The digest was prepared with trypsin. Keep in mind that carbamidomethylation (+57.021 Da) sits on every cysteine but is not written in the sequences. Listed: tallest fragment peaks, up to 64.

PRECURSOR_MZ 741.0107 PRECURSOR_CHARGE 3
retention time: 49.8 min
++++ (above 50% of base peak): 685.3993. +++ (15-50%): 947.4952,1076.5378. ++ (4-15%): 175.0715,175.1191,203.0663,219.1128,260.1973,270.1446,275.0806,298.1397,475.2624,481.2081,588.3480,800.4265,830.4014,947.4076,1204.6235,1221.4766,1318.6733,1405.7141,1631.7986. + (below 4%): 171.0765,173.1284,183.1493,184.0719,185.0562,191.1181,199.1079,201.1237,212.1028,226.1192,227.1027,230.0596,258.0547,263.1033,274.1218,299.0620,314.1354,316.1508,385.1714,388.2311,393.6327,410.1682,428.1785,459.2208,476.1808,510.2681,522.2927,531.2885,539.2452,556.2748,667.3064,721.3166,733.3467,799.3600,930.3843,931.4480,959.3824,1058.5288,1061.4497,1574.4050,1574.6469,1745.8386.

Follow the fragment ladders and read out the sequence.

For the precursor at m/z 741.0107 in charge state 3+, the neutral mass is 2220.010 Da.

In the y series, reading runs from the C-terminus and begins at water plus a proton (19.018):
y1 175.1191: +156.1013 = R
y3 388.2311: +213.1120 = maybe G + R, or N + V; order not shown
y4 475.2624: +87.0313 = S
y5 588.3480: +113.0856 = L/I
y6 685.3993: +97.0513 = P
y7 800.4265: +115.0272 = D
y8 947.4952: +147.0687 = F
y9 1076.5378: +129.0426 = E
y10 1204.6235: +128.0857 = K
y11 1318.6733: +114.0498 = N
y12 1405.7141: +87.0408 = S
y14 1631.7986: +226.0845 = maybe E + P; order not shown
y15 1745.8386: +114.0400 = N
From the final y ion to the whole peptide (MH+): 475.18 = residues left unassigned

b ions, from the N-terminus, starting at a proton (1.007):
b2 203.0663: +202.0590 = maybe A + M, or D + S; order not shown
b3 316.1508: +113.0845 = L/I
b4 476.1808: +160.0300 = C(+57.02)

From these steps alone: <gap 202.0590>LCN<gap 226.0845>SNKEFDPLS<gap 213.1120>R. L = Leu or Ile.

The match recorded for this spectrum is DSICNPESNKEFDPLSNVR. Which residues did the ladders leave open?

- DS: calculated 202.059, observed 202.0590
- PE: calculated 226.095, observed 226.0845
- NV: calculated 213.111, observed 213.1120
Its calculated mass is 2220.012 Da, and the precursor gives 2220.010.

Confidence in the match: 99%
Annotated peaks:
* 173.1284 = internal SI-CO
* 175.0715 = a2
* 175.1191 = y1
* 185.0562 = b2-H2O
* 199.1079 = internal PE-CO
* 201.1237 = internal SI
* 203.0663 = b2
* 212.1028 = internal NP
* 227.1027 = internal PE
* 263.1033 = internal FD
* 274.1218 = internal IC
* 275.0806 = internal CN
* 298.1397 = b3-H2O
* 314.1354 = internal PES
* 316.1508 = b3
* 388.2311 = y3
* 428.1785 = internal NPES
* 459.2208 = internal ESNK
* 475.2624 = y4
* 476.1808 = b4
* 556.2748 = internal PESNK
* 588.3480 = y5
* 685.3993 = y6
* 800.4265 = y7
* 947.4952 = y8
* 1058.5288 = y9-H2O
* 1076.5378 = y9
* 1204.6235 = y10
* 1318.6733 = y11
* 1405.7141 = y12
* 1631.7986 = y14
* 1745.8386 = y15